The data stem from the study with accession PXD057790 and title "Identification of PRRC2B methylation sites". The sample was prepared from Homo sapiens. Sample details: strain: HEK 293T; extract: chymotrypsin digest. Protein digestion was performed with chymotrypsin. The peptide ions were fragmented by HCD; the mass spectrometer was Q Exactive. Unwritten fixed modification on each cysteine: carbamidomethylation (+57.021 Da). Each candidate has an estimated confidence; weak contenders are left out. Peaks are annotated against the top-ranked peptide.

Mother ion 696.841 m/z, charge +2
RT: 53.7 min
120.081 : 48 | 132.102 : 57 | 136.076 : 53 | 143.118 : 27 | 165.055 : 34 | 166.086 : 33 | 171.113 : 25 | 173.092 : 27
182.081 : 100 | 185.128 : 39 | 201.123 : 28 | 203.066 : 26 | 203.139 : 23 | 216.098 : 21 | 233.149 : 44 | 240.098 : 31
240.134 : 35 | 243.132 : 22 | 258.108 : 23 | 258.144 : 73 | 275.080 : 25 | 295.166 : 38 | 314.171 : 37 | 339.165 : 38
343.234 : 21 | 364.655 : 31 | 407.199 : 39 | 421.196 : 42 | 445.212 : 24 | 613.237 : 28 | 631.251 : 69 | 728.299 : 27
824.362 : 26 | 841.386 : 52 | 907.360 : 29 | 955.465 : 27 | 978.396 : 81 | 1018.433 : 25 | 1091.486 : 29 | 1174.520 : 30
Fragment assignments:
y1 182.081
y2 295.166
b2 258.108
b5 631.251
b6 728.299
b7 841.386
b2-H2O 240.098
b3-H2O 339.165
b5-H2O 613.237
b7-NH3 824.362
int. ISG-H2O 240.134
int. ISG 258.144
immonium Y 136.076
ID: EQVCNPIISGLY [very likely]
Modified residues: only the fixed ones | Molecular formula: C61H97N15O20S | Calculated monoisotopic mass: 1391.6755 Da | Matched intensity: 40% | Taxon: Homo sapiens | Order not shown by the fragments: E1-Q2, V3-N5, I8-G10